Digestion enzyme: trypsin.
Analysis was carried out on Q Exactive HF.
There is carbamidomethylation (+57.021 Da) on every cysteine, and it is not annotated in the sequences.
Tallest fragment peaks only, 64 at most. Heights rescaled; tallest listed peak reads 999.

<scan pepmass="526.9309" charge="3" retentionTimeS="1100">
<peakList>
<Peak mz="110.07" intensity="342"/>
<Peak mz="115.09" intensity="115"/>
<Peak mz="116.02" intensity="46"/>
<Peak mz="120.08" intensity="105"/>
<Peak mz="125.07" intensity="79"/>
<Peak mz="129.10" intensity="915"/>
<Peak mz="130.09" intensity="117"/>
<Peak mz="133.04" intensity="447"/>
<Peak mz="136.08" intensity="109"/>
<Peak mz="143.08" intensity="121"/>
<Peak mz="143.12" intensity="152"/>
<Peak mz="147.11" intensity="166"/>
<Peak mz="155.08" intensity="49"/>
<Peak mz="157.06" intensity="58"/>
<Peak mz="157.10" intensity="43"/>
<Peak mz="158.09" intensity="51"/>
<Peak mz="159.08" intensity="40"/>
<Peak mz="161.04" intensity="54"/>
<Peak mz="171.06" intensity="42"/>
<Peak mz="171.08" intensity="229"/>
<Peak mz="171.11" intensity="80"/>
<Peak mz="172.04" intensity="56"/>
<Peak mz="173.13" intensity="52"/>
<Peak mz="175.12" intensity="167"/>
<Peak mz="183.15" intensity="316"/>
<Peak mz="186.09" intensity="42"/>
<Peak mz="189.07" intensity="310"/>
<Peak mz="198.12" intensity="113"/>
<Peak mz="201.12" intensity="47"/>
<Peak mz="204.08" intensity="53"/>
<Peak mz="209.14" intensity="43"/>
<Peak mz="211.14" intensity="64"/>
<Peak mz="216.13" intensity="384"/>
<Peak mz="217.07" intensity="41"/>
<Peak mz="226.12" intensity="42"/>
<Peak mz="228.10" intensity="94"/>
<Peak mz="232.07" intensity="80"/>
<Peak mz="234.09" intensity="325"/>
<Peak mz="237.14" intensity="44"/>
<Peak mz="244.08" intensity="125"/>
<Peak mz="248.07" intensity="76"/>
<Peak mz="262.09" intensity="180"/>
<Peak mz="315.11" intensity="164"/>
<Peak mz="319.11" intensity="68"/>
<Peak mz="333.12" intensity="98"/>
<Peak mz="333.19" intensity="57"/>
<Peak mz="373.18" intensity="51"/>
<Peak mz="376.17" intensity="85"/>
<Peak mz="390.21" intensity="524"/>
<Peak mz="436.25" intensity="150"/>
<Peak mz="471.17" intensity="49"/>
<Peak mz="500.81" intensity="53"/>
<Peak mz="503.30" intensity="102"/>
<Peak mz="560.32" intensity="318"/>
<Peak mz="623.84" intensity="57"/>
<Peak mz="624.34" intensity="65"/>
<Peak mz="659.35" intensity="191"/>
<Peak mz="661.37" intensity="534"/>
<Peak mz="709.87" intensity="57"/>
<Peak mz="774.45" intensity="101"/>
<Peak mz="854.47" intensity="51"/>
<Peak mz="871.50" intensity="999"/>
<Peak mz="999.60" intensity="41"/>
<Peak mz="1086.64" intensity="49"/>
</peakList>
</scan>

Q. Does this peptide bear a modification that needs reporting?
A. No modifications to list.

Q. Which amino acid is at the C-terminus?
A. Arginine [R].

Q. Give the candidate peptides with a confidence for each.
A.
  CTSCAKPITGIGGTR (confidence 99%)

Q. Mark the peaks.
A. {"175.12": "y(1)", "333.19": "y(3)", "390.21": "y(4)", "503.30": "y(5)", "560.32": "y(6)", "661.37": "y(7)", "774.45": "y(8)", "871.50": "y(9)", "436.25": "y(9)(2+)", "999.60": "y(10)", "659.35": "y(13)(2+)", "709.87": "y(14)(2+)", "262.09": "b(2)", "158.09": "y(1)-NH3", "373.18": "y(4)-NH3", "854.47": "y(9)-NH3", "244.08": "b(2)-H2O", "133.04": "a(1)", "234.09": "a(2)", "143.12": "internal GI-CO", "159.08": "internal TG", "171.11": "internal GI", "183.15": "internal PI-CO", "204.08": "internal CA-CO", "211.14": "internal PI", "232.07": "internal CA", "248.07": "internal SC", "319.11": "internal SCA"}